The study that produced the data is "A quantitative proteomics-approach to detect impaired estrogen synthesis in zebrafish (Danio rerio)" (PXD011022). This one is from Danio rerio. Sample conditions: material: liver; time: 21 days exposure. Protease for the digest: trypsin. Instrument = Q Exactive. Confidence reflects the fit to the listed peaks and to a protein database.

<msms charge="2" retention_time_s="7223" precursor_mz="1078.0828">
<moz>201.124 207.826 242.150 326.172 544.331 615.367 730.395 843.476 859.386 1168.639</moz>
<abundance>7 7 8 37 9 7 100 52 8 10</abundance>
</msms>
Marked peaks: 544.331: b(4)+, 615.367: b(5)+, 730.395: b(6)+, 843.476: b(7)+, 1168.639: b(10)+, 242.150: y(2)-H2O+, 201.124: int. LS, 326.172: int. DIP
Rank 1: [+229.1629]-VGSAADIPLDIGELDLSQL
Est. probability: 0.90
Elemental formula: C92[13C]4H160N21[15N]O33
Precursor error: -5.2 ppm
Matched intensity: 94%
Bond coverage: 5 of 18
From protein: Filamin-A isoform X1 (flna, A0A8M3AYA1)
Position in protein: 1871-1889
Organism: Danio rerio
Measured neutral mass: 2154.151 Da
Termini: one end was not made by the enzyme